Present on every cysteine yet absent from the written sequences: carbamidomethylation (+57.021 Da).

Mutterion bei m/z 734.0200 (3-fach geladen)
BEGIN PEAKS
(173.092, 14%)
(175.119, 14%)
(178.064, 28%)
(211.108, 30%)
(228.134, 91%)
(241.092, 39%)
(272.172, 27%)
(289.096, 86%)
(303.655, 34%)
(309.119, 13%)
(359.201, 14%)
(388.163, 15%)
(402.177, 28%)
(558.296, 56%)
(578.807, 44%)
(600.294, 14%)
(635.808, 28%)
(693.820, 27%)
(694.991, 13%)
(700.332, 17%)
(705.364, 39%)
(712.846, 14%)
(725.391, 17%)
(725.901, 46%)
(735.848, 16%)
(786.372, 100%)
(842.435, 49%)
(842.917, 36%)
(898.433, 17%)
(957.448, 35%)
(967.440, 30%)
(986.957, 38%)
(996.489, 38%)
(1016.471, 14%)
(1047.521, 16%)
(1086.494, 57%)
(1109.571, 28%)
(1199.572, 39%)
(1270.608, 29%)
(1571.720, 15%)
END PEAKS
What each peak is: int. TA (173.092); y1 (175.119); b2-NH3 (211.108); b2 (228.134); y2 (272.172); int. QC (289.096); y3 (359.201); b3 (388.163); int. CQI (402.177); y6 (558.296); y11++ (600.294); y12++ (635.808); y13++ (700.332); y7 (705.364); y14++ (735.848); y15++ (786.372); y8 (842.435); y16++ (842.917); y17-NH3++ (898.433); y9 (957.448); y18++ (986.957); y10 (1086.494); y11 (1199.572); y12 (1270.608); y15 (1571.720)
Sequence: VQCQITAEALEDHFGAASPR
Match probability: 99%
Calculated mass: 2199.0379 Da | Error: +0.1 ppm | Matched intensity: 69% | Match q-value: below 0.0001 | Observed mass: 2199.038 Da

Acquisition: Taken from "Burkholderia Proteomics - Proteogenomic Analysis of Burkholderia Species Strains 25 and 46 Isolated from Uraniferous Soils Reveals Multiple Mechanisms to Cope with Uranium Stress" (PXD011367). Origin (species): Burkholderia sp. H5.7(2011). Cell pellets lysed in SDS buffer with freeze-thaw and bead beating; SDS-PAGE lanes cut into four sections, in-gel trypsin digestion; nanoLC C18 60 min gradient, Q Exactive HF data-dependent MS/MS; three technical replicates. Sample details: strain: SRS-46; genome: SAMN08567954; material: cells; treatment: uranyl nitrate; dose: 1000 µM uranium; time: 1 day; medium: 4 M medium with 0.04% yeast extract. The protein sample was treated with trypsin for digestion.